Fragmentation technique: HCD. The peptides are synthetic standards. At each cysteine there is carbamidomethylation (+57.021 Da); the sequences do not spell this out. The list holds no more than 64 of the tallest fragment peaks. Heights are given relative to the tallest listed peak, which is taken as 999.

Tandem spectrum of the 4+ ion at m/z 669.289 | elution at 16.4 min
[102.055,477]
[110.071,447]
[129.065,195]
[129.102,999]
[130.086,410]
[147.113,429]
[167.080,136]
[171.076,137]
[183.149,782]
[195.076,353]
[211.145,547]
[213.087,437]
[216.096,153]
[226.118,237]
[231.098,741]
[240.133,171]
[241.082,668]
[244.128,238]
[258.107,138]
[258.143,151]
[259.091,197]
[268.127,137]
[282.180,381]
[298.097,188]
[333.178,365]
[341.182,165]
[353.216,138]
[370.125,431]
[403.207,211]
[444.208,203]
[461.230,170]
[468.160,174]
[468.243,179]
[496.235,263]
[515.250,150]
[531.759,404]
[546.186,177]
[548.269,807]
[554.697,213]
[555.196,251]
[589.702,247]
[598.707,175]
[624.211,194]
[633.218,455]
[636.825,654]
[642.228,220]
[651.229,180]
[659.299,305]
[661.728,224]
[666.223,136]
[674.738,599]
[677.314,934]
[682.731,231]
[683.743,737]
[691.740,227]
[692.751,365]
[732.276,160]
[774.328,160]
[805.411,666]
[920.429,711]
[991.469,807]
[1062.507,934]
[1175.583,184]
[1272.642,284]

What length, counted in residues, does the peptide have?
Residues: 24.

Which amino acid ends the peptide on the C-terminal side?
It is lysine (K).

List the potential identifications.
EEEMCHHSSSSTPLAADKESQGEK
Reliability: 0.99
Next best: -

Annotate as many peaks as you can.
y1-18 129.102, y6 677.314, y10 1062.507, y5 548.269, y9 991.469, internal-PL-28 183.149, a2 231.098, y8 920.429, b2-18 241.082, y7 805.411, y12^2 636.825, internal-PL 211.145, a1 102.055, H immonium 110.071, b3-18 370.125, y1 147.113, y1-17 130.086, y10^2 531.759, internal-PLA 282.180, y3 333.178, b12-18^2 692.751, y6-18 659.299, y12 1272.642, y9^2 496.235, b9-18^2 555.196, internal-DK 244.128, b11-18^2 642.228, y7^2 403.207, y4-17 444.208, b2 259.091, internal-CH 298.097, y11 1175.583, b11^2 651.229, internal-PLAAD 468.243, b10-18^2 598.707, b7-18^2 468.160, y4 461.230, internal-SQ 216.096, y2-18 258.143, internal-PLAA 353.216, internal-AAD 258.107

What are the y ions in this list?
y1, y3, y4, y5, y6, y7, y8, y9, y10, y11 and y12.

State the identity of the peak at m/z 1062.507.
m/z 1062.507 is labelled y10, which refers to the last 10 residues (AADKESQGEK), charge 1+.

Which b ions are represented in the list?
b2 and b11.